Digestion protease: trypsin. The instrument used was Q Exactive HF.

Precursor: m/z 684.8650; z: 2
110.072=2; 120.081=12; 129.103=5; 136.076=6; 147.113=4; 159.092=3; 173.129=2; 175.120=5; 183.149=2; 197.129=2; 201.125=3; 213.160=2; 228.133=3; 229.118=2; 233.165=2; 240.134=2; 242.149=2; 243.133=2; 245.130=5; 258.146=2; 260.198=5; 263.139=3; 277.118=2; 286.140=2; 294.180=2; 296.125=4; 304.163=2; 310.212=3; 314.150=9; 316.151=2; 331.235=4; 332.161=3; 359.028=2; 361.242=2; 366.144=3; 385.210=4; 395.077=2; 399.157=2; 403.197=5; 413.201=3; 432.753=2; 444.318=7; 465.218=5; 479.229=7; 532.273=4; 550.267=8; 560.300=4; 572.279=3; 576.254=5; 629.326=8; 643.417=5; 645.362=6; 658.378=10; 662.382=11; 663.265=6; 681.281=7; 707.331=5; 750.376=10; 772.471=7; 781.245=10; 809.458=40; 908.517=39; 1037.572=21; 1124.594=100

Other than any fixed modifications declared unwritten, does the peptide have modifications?
Yes; dioxidation on W7.

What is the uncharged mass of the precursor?
From (m/z − 1.00728) × 2 we get 1367.715 Da.

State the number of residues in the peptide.
Residue count: 11.

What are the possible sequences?
FPSEVFW(diox)LALK
Confidence: 0.90
Alternatives: none

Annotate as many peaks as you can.
120.081 F immonium
129.103 y1-H2O
147.113 y1
159.092 W immonium
201.125 internal EV-CO
229.118 internal EV
245.130 b2
260.198 y2
304.163 a3
314.150 b3-H2O
316.151 internal SEV
331.235 y3
332.161 b3
366.144 internal FW(diox)
403.197 internal W(diox)LA
413.201 internal PSEV
444.318 y4
479.229 internal FW(diox)L
550.267 internal FW(diox)LA
645.362 y5-NH3
662.382 y5
707.331 b6
809.458 y6
908.517 y7
1037.572 y8
1124.594 y9

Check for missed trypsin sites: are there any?
Missed sites: 0.

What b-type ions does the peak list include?
b2, b3 and b6.

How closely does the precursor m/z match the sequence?
The mass error is +2.1 ppm, as the calculated m/z is 684.8635.

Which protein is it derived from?
RING-type E3 ubiquitin transferase (BN1205_079755, V5BD48, Toxoplasma gondii), residues 457 to 467.